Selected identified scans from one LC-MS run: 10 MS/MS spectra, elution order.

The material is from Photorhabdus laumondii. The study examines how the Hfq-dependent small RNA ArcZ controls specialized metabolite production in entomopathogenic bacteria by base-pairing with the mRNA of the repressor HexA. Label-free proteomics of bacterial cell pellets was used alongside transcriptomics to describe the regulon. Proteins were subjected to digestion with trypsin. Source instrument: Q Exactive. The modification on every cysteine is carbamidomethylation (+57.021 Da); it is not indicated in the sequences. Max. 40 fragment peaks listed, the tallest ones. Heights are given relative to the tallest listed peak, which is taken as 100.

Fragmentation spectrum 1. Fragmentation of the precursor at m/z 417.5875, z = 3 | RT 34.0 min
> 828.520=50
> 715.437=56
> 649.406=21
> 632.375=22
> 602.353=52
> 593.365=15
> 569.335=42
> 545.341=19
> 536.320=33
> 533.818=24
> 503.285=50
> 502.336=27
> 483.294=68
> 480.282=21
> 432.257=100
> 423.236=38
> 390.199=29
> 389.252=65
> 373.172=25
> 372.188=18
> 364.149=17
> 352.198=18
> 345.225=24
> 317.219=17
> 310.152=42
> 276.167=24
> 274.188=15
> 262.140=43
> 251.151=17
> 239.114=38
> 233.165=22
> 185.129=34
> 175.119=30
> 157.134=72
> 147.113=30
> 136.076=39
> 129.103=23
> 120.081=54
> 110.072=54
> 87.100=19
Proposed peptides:
1) LATHLIVLQDK: 99%
Error: +1.0 ppm | Explained intensity: 62% | Bonds covered: 10 of 10
Ion assignments: 157.134 (a(2)), 483.294 (y(8)++), 715.437 (y(6)), 110.072 (H immonium), 602.353 (y(5)), 828.520 (y(7)), 503.285 (y(4)), 262.140 (y(2)), 310.152 (internal ATH), 569.335 (y(10)++), 423.236 (b(4)), 239.114 (internal TH), 185.129 (b(2)), 536.320 (b(5)), 147.113 (y(1)), 390.199 (y(3)), 373.172 (y(3)-NH3), 533.818 (y(9)++), 129.103 (y(1)-H2O), 649.406 (b(6)), 352.198 (internal THL), 372.188 (y(3)-H2O), 251.151 (internal HL)

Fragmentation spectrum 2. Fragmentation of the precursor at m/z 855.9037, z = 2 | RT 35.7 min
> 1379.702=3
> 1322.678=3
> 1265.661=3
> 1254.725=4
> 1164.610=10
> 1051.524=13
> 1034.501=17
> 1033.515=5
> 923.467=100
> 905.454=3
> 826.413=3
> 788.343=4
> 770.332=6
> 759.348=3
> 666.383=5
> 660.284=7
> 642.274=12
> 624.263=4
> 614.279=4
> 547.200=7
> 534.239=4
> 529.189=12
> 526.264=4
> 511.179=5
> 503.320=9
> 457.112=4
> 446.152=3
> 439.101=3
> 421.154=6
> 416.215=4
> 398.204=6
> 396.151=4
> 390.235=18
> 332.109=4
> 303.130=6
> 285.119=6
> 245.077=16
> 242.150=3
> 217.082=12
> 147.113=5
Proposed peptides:
1) DESGGTLQPCYIGSVK: 99%
Error: -0.1 ppm | Explained intensity: 86% | Bonds covered: 12 of 15
Ion assignments: 923.467 (y(8)), 390.235 (y(4)), 1034.501 (y(9)-NH3), 245.077 (b(2)), 1051.524 (y(9)), 217.082 (a(2)), 642.274 (b(7)-H2O), 529.189 (b(6)-H2O), 1164.610 (y(10)), 503.320 (y(5)), 547.200 (b(6)), 660.284 (b(7)), 770.332 (b(8)-H2O), 303.130 (internal SGGT), 421.154 (internal PCY), 666.383 (y(6)), 1033.515 (y(9)-H2O), 147.113 (y(1)), 526.264 (y(9)++), 332.109 (b(3)), 534.239 (internal PCYI), 788.343 (b(8)), 242.150 (internal LQ), 826.413 (y(7)), 1265.661 (y(11)), 1322.678 (y(12)), 1379.702 (y(13)), 905.454 (y(8)-H2O), 446.152 (b(5))

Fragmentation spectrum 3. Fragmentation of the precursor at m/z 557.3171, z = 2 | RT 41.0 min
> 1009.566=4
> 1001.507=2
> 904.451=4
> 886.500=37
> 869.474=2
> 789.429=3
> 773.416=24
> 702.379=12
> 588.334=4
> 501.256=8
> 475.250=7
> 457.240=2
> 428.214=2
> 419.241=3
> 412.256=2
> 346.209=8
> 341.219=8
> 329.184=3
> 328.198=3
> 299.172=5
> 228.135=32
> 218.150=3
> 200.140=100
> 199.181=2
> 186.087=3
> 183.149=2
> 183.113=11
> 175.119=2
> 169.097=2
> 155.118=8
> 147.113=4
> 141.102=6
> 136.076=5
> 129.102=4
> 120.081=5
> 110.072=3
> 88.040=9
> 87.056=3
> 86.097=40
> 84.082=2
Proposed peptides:
1) NILANLEQAK: 99%
Error: +0.6 ppm | Explained intensity: 80% | Bonds covered: 8 of 9
Ion assignments: 200.140 (a(2)), 86.097 (L/I immonium), 886.500 (y(8)), 228.135 (b(2)), 773.416 (y(7)), 702.379 (y(6)), 341.219 (b(3)), 346.209 (y(3)), 475.250 (y(4)), 299.172 (internal LAN), 147.113 (y(1)), 129.102 (y(1)-H2O), 588.334 (y(5)), 87.056 (a(1)), 329.184 (y(3)-NH3), 328.198 (y(3)-H2O), 186.087 (internal AN), 218.150 (y(2)), 412.256 (b(4)), 84.082 (K-NH3 immonium), 457.240 (y(4)-H2O), 869.474 (y(8)-NH3), 428.214 (internal ANLE)
Looks chimeric with: IPDGDVVPFR/2 at m/z 557.80, with 175.119 (y(1)), 419.241 (y(3)), 789.429 (y(7)), 904.451 (y(8)), 1001.507 (y(9))

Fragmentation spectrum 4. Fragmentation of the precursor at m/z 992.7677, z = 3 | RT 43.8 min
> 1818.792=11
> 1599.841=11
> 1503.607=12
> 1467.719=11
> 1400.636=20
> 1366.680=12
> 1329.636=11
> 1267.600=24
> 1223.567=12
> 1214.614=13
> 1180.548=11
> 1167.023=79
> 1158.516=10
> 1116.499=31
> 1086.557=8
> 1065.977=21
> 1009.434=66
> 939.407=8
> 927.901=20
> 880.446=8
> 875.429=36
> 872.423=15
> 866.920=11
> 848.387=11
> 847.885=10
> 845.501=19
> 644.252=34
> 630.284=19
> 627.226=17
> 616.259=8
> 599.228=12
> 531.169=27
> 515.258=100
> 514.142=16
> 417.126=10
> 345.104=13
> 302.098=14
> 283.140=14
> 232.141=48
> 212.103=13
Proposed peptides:
1) DADDNITTIYCSYDDQTLNKDPADGR: 99%
Error: +2.9 ppm | Explained intensity: 72% | Bonds covered: 16 of 25
Ion assignments: 515.258 (y(5)), 1167.023 (y(20)++), 1009.434 (y(17)++), 232.141 (y(2)), 644.252 (b(6)), 1116.499 (y(19)++), 531.169 (b(5)), 1065.977 (y(18)++), 927.901 (y(16)++), 630.284 (y(6)), 627.226 (b(6)-NH3), 514.142 (b(5)-NH3), 872.423 (y(8)), 302.098 (b(3)), 345.104 (internal DDN), 1214.614 (y(11)), 1223.567 (y(21)++), 848.387 (y(15)++ M+1), 1329.636 (y(12)), 417.126 (b(4)), 1158.516 (y(20)-NH3++), 847.885 (y(15)++), 1086.557 (y(10)), 616.259 (a(6))

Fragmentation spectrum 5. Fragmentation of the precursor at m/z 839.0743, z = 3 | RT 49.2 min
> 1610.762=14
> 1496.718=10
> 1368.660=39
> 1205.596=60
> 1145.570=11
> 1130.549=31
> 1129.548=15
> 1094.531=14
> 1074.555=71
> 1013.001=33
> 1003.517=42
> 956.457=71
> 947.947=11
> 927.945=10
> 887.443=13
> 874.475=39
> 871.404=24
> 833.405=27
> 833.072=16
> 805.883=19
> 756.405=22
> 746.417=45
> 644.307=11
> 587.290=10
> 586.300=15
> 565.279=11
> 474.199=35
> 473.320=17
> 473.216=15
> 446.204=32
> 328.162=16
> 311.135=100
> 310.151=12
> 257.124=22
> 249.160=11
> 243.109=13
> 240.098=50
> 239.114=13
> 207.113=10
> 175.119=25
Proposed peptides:
1) QQAYIGLMNQYMAEQGSEGLKR: 99%
Error: +0.6 ppm | Explained intensity: 89% | Bonds covered: 16 of 21
Ion assignments: 311.135 (b(3)-NH3), 956.457 (y(17)++), 1074.555 (y(10)), 1205.596 (y(11)), 240.098 (b(2)-NH3), 746.417 (y(7)), 1003.517 (y(9)), 1368.660 (y(12)), 874.475 (y(8)), 474.199 (b(4)-NH3), 1013.001 (y(18)++), 833.405 (p-NH3+++), 175.119 (y(1)), 871.404 (y(15)++), 257.124 (b(2)), 756.405 (b(7)-H2O), 805.883 (y(14)++), 473.320 (y(4)), 833.072 (p-H2O+++), 328.162 (b(3)), 473.216 (b(4)-H2O), 1129.548 (b(10)-H2O), 586.300 (b(5)-H2O), 1610.762 (y(14)), 1094.531 (y(19)++), 887.443 (b(8)-H2O), 243.109 (internal NQ), 239.114 (b(2)-H2O), 310.151 (b(3)-H2O), 947.947 (y(17)-NH3++), 644.307 (b(6)-NH3), 927.945 (y(16)++), 1496.718 (y(13))

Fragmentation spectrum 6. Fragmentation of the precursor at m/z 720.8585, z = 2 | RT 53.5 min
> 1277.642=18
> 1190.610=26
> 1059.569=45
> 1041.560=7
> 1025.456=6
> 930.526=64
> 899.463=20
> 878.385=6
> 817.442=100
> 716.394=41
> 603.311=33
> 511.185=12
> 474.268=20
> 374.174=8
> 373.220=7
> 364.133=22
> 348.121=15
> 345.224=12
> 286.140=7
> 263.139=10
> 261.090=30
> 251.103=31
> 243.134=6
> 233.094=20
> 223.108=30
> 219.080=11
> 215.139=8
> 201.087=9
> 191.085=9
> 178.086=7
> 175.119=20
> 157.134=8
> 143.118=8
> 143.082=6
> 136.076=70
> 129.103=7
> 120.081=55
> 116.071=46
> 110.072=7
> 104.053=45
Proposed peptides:
1) YSMELTLEEAVR: 99%
Error: +4.0 ppm | Explained intensity: 78% | Bonds covered: 10 of 11
Ion assignments: 817.442 (y(7)), 136.076 (Y immonium), 930.526 (y(8)), 1059.569 (y(9)), 104.053 (M immonium), 716.394 (y(6)), 603.311 (y(5)), 251.103 (b(2)), 261.090 (internal ME), 223.108 (a(2)), 1190.610 (y(10)), 364.133 (b(3)-H2O), 175.119 (y(1)), 474.268 (y(4)), 233.094 (b(2)-H2O), 1277.642 (y(11)), 348.121 (internal SME), 511.185 (b(4)), 345.224 (y(3)), 219.080 (internal SM), 191.085 (internal SM-CO), 201.087 (internal EA), 374.174 (internal MEL), 215.139 (internal LT), 1041.560 (y(9)-H2O), 243.134 (internal EL)

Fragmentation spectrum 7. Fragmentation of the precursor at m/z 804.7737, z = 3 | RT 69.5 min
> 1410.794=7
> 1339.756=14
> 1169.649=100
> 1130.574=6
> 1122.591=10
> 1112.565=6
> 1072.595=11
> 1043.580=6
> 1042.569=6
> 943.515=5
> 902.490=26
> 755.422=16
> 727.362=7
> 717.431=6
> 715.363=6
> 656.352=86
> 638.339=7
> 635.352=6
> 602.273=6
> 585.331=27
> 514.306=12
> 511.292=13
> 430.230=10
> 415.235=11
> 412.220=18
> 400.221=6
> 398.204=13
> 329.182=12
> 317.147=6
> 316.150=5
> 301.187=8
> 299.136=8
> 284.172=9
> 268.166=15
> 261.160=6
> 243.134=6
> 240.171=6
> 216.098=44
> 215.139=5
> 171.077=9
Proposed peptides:
1) SGALTVSEVSAAGLPGIFVPFQHK: 99%
Error: +6.0 ppm | Explained intensity: 79% | Bonds covered: 12 of 23
Ion assignments: 1169.649 (y(10)), 656.352 (y(5)), 216.098 (b(3)), 585.331 (y(10)++), 902.490 (y(7)), 755.422 (y(6)), 268.166 (internal GLP), 1339.756 (y(12)), 511.292 (b(6)-H2O), 329.182 (b(4)), 514.306 (internal PGIFV), 415.235 (internal PGIF), 1072.595 (y(9)), 430.230 (b(5)), 284.172 (y(2)), 301.187 (a(4)), 1410.794 (y(13)), 727.362 (b(8)-H2O), 261.160 (internal IF), 1112.565 (b(13)-H2O), 1130.574 (b(13)), 1042.569 (y(20)++), 215.139 (internal LT), 316.150 (internal VSE)

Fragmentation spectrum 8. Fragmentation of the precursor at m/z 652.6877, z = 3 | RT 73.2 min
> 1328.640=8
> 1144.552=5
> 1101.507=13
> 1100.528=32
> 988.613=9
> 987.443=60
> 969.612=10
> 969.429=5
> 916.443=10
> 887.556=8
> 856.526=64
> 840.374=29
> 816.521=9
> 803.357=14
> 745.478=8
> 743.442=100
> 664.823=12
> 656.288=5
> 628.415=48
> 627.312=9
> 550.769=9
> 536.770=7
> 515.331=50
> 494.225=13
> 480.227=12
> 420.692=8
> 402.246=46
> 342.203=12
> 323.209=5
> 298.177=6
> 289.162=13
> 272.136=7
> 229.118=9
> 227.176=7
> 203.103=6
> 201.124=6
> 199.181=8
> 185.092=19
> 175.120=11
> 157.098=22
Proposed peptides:
1) SPPKGEEDFLLDLLINR: 99%
Error: +2.5 ppm | Explained intensity: 84% | Bonds covered: 10 of 16
Ion assignments: 743.442 (y(6)), 856.526 (y(7)), 987.443 (b(9)), 515.331 (y(4)), 628.415 (y(5)), 402.246 (y(3)), 1100.528 (b(10)), 840.374 (b(8)), 157.098 (a(2)), 185.092 (b(2)), 289.162 (y(2)), 494.225 (b(9)++), 342.203 (internal LLD), 664.823 (b(12)++), 175.120 (y(1)), 969.612 (y(8)), 229.118 (internal LD), 550.769 (b(10)++), 199.181 (internal LL-CO), 1328.640 (b(12)), 420.692 (b(8)++), 227.176 (internal LL), 272.136 (y(2)-NH3), 201.124 (internal LD-CO), 323.209 (internal PPK), 656.288 (internal PKGEED), 969.429 (b(9)-H2O)

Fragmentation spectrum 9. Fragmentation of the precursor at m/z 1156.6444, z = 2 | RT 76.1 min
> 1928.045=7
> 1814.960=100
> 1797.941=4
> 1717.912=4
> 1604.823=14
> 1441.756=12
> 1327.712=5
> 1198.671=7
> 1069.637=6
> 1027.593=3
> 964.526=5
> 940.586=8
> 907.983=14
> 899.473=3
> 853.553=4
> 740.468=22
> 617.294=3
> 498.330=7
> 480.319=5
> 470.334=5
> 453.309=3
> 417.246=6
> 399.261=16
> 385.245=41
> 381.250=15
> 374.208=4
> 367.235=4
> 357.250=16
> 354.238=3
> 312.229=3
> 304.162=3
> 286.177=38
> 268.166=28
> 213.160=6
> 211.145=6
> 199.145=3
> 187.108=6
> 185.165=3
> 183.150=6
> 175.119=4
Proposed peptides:
1) VSVVIPIYNEEESLPLLLER: 99%
Error: +2.9 ppm | Explained intensity: 95% | Bonds covered: 16 of 19
Ion assignments: 1814.960 (y(15)), 385.245 (b(4)), 286.177 (b(3)), 268.166 (b(3)-H2O), 740.468 (y(6)), 399.261 (internal SVVI), 357.250 (a(4)), 907.983 (y(15)++), 1604.823 (y(13)), 1441.756 (y(12)), 940.586 (y(8)), 1198.671 (y(10)), 498.330 (b(5)), 1928.045 (y(16)), 183.150 (internal IP-CO), 1069.637 (y(9)), 213.160 (internal VI), 417.246 (y(3)), 211.145 (internal IP), 187.108 (b(2)), 470.334 (a(5)), 480.319 (b(5)-H2O), 964.526 (y(16)++), 1327.712 (y(11)), 175.119 (y(1)), 853.553 (y(7)), 1717.912 (y(14)), 374.208 (internal PIY), 1797.941 (y(15)-NH3), 367.235 (b(4)-H2O), 312.229 (internal VVI), 617.294 (internal PIYNE), 304.162 (y(2)), 899.473 (y(15)-NH3++), 185.165 (internal VI-CO), 199.145 (internal VV)

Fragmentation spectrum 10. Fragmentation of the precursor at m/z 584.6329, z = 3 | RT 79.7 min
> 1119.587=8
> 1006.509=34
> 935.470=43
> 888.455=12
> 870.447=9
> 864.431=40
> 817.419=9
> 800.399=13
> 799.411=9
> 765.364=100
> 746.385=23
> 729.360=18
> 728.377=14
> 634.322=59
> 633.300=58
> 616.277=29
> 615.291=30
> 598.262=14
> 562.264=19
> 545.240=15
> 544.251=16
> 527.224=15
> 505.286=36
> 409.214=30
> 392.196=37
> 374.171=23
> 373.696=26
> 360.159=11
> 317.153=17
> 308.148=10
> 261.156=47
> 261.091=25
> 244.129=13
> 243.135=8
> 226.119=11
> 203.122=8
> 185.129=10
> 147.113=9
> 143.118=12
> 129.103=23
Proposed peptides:
1) QAFNTAIAAVMELMNK: 99%
Error: +1.3 ppm | Explained intensity: 85% | Bonds covered: 11 of 15
Ion assignments: 765.364 (y(6)), 634.322 (y(5)), 633.300 (b(6)), 261.156 (y(2)), 935.470 (y(8)), 864.431 (y(7)), 392.196 (y(3)), 505.286 (y(4)), 1006.509 (y(9)), 615.291 (b(6)-H2O), 616.277 (b(6)-NH3), 261.091 (internal ME), 746.385 (b(7)), 129.103 (y(1)-H2O), 374.171 (internal MEL), 562.264 (b(5)), 729.360 (b(7)-NH3), 544.251 (b(5)-H2O), 545.240 (b(5)-NH3), 728.377 (b(7)-H2O), 244.129 (y(2)-NH3), 800.399 (b(8)-NH3), 888.455 (b(9)), 360.159 (internal VME), 185.129 (internal AI), 870.447 (b(9)-H2O), 817.419 (b(8)), 147.113 (y(1)), 799.411 (b(8)-H2O), 243.135 (internal EL), 1119.587 (y(10))